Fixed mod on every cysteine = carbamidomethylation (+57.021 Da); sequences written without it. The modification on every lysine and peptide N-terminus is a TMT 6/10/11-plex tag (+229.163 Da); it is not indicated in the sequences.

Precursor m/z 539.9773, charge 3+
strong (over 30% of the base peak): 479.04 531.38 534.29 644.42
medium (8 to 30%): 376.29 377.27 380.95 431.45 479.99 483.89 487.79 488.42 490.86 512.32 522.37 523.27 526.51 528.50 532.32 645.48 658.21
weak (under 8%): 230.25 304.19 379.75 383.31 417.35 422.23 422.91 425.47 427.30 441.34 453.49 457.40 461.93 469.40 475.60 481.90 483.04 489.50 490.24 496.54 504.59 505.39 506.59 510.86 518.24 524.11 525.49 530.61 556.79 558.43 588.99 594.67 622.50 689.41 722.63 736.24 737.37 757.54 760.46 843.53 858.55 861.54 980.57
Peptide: LSQMATILNLER
Certainty: 0.99
Error: -1.4 ppm; Share of listed intensity explained: 52%; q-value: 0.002; Protein: Conserved oligomeric Golgi complex subunit 4 (COG4, Q9H9E3); Organism: Homo sapiens; Stretches of unproven order: L1-Q3, E11-R12
Interpreted peaks: 304.19 y2 | 380.95 b5++ | 417.35 y3 | 431.45 b6++ | 479.04 b7-H2O++ | 487.79 b7++ | 531.38 y4 | 532.32 y4 isotope | 534.29 p-H2O+++ | 558.43 b3 | 644.42 y5 | 645.48 y5 isotope | 658.21 b10++ | 689.41 b4 | 757.54 y6 | 760.46 b5 | 858.55 y7 | 861.54 b6

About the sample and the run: The sample is from Homo sapiens. Digestion of the proteins employed trypsin. Instrument and fragmentation method: Orbitrap Fusion Lumos, CID. Fragment tolerance: 0.5 m/z.